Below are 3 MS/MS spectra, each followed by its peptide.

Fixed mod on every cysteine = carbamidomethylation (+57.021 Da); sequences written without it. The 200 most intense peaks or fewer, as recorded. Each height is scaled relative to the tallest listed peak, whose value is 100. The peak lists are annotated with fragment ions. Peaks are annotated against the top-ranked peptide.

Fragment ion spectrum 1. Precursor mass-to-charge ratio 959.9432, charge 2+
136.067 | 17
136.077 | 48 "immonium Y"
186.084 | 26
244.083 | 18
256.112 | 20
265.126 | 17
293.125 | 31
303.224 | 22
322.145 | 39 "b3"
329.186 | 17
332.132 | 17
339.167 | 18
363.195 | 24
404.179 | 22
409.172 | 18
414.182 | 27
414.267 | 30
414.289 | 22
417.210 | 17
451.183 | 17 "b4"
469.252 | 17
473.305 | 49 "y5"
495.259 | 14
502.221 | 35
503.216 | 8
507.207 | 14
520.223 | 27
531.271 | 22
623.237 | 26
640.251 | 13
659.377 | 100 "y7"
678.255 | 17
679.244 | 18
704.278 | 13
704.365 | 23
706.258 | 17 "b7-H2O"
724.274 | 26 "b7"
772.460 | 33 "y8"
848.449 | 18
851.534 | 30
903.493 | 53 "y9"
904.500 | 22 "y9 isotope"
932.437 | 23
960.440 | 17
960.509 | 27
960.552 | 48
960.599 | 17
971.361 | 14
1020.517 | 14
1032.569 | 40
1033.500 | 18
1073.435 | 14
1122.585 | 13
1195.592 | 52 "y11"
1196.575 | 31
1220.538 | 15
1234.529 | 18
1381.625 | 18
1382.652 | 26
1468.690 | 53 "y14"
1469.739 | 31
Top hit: TGYESGEYEMLGEGLGVK
Chance of being right: 90%
Explained intensity: 33%

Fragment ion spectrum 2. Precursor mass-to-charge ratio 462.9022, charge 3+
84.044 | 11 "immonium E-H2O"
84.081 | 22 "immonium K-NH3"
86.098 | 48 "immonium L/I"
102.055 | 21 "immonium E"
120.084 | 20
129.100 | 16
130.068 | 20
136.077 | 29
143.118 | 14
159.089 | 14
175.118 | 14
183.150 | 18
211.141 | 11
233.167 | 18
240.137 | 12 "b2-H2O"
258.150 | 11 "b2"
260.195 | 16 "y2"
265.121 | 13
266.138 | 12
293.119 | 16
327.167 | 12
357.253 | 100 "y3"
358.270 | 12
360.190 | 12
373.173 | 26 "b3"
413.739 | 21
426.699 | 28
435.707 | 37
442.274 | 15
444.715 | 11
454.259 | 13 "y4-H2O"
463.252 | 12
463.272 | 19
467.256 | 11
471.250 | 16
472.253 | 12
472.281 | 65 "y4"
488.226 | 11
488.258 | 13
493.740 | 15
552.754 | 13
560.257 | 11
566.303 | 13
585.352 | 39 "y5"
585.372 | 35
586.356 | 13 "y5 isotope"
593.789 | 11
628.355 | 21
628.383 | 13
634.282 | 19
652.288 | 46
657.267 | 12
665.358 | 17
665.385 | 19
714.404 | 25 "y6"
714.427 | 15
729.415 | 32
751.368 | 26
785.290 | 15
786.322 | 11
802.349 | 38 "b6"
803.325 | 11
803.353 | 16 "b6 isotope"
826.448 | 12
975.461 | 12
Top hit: KEDWNEIDPIK
Chance of being right: 99%
Explained intensity: 36%

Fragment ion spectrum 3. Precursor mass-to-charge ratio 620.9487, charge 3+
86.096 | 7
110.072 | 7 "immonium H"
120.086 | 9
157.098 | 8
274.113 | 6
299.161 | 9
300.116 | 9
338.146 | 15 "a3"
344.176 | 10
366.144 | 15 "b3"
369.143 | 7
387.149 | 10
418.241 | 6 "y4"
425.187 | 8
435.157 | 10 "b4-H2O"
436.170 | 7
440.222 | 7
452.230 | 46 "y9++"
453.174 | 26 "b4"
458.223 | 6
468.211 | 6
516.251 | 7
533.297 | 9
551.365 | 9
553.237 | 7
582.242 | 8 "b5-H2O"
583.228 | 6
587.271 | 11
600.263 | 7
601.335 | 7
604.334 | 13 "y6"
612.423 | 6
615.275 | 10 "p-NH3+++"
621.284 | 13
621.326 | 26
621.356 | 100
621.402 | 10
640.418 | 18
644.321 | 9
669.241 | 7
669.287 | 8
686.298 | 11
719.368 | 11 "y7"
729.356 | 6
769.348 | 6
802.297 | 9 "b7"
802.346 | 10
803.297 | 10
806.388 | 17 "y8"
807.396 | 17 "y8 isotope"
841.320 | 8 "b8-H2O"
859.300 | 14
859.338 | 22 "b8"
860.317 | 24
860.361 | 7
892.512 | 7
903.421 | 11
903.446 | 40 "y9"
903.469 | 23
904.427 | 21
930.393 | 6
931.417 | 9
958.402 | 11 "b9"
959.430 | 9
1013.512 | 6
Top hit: (ac)-ADHSFSDGVPSDSVEAAK
Chance of being right: 90%
Explained intensity: 35%

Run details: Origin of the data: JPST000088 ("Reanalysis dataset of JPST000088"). The origin of the sample is Homo sapiens. Human dermal fibroblast proteome digested, analysed without prefractionation on a two-meter-long monolithic silica C18 capillary column coupled to a TripleTOF 5600; searched with ProteinPilot, X!Tandem and Comet at 1% FDR. Protease used: trypsin. Tandem mass spectra were obtained on TripleTOF 5600.